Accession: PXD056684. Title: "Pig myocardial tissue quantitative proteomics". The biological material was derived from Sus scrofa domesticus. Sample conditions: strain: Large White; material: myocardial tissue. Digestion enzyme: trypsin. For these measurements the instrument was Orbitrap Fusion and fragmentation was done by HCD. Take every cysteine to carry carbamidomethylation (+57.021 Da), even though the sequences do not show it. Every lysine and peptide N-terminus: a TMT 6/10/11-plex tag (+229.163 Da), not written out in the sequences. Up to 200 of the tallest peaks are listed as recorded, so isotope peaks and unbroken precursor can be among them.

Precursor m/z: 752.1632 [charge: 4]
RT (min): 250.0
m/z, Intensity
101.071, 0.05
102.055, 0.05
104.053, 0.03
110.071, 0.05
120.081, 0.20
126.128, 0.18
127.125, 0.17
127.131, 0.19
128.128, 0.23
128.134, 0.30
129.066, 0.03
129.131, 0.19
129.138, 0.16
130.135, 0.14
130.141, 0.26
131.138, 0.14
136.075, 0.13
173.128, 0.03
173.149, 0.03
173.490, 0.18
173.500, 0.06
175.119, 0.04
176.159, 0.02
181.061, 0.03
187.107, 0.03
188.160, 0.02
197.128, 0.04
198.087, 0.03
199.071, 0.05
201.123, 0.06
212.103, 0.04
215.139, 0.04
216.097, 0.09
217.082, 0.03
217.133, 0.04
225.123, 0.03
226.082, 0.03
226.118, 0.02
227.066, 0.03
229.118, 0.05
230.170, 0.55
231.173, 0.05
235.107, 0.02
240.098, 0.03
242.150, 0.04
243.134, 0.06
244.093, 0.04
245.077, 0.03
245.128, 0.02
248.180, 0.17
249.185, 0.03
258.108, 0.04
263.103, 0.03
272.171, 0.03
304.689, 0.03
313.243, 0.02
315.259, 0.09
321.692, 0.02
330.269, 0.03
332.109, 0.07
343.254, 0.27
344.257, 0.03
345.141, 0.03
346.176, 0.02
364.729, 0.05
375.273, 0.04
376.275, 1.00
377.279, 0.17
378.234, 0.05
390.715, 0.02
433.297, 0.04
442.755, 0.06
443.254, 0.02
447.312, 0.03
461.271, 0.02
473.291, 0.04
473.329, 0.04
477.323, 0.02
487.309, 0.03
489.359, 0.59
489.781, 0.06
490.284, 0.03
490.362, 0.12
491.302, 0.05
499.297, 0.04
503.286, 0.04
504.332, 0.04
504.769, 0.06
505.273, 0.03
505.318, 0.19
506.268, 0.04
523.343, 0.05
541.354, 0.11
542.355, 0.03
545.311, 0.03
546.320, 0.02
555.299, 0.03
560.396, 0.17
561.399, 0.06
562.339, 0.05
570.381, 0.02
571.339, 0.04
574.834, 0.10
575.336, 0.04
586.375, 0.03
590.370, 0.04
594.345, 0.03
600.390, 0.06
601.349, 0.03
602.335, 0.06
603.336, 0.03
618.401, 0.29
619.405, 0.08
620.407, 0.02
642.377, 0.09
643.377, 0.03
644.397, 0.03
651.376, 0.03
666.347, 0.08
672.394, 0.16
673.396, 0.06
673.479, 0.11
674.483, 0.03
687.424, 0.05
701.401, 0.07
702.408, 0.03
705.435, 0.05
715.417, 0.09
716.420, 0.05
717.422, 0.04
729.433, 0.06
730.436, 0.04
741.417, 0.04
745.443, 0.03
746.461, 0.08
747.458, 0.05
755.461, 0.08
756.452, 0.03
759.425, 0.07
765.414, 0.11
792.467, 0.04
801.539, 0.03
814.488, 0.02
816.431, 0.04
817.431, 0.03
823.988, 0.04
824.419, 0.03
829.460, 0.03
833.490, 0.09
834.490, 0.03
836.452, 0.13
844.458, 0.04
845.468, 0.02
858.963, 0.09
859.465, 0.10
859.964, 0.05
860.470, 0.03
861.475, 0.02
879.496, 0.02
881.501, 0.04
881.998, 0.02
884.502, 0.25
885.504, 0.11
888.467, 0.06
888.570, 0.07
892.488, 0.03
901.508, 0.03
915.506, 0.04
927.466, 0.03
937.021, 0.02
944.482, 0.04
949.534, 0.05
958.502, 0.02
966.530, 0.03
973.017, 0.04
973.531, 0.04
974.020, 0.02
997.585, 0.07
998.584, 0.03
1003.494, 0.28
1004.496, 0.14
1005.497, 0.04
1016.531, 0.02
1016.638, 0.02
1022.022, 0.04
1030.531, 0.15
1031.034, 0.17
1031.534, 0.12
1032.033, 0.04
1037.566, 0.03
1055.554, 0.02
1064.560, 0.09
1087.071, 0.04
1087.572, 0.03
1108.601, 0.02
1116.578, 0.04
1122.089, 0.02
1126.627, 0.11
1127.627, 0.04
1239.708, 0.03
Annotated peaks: 376.275 y1 | 489.359 y2 | 618.401 y3 | 746.461 y4 | 833.490 y5 | 823.988 y10^2+ | 881.501 y11^2+ | 343.254 b1 | 541.354 b3 | 672.394 b4 | 759.425 b5 | 888.467 b6 | 1003.494 b7 | 1116.578 b8 | 858.963 b11^2+ | 915.506 b12^2+ | 973.017 b13^2+ | 1030.531 b14^2+ | 1087.071 b15^2+ | 600.390 y3-18 | 729.433 y4-17 | 364.729 y4-18^2+ | 937.021 y12-17^2+ | 523.343 b3-18 | 741.417 b5-18 | 1022.022 b14-17^2+ | 315.259 a1 | 644.397 a4 | 860.470 a6 | 173.128 LS-28 internal | 198.087 SQ-18 internal | 199.071 SE-18 internal | 201.123 LS internal | 215.139 EI-28 internal | 216.097 SQ internal | 217.082 SE internal | 225.123 EI-18 internal | 227.066 ED-18 internal | 229.118 DL internal | 240.098 QE-18 internal | 242.150 LQ internal | 243.134 EI internal | 244.093 QD internal | 245.077 ED internal | 258.108 QE internal | 332.109 SED internal | 345.141 SQE internal | 473.291 DK internal | 586.375 DKI internal | 601.349 QDK internal | 701.401 DKID internal | 101.071 imm Q | 102.055 imm E | 104.053 imm M | 230.170 whole tag | 126.128 tag reporter | 127.125 tag reporter | 127.131 tag reporter | 128.128 tag reporter | 128.134 tag reporter | 129.131 tag reporter | 129.138 tag reporter | 130.135 tag reporter | 130.141 tag reporter | 131.138 tag reporter | 231.173 whole tag isotope | 344.257 b1 isotope | 377.279 y1 isotope | 490.362 y2 isotope | 542.355 b3 isotope | 619.405 y3 isotope | 620.407 y3 2nd isotope | 673.396 b4 isotope | 702.408 DKID internal isotope | 730.436 y4-17 isotope | 747.458 y4 isotope | 834.490 y5 isotope | 859.465 b11^2+ isotope | 859.964 b11^2+ 2nd isotope | 861.475 a6 isotope | 881.998 y11^2+ isotope | 1004.496 b7 isotope | 1005.497 b7 2nd isotope | 1031.034 b14^2+ isotope | 1031.534 b14^2+ 2nd isotope | 1032.033 b14^2+ 3rd isotope | 1087.572 b15^2+ isotope
ID: LPTMSEDLQDKIDDLSQEIK (near certain)
Modified residues: only the fixed ones
Theoretical neutral mass: 3004.6247 Da
Mass error: -0.3 ppm
Share of listed intensity explained: 61%
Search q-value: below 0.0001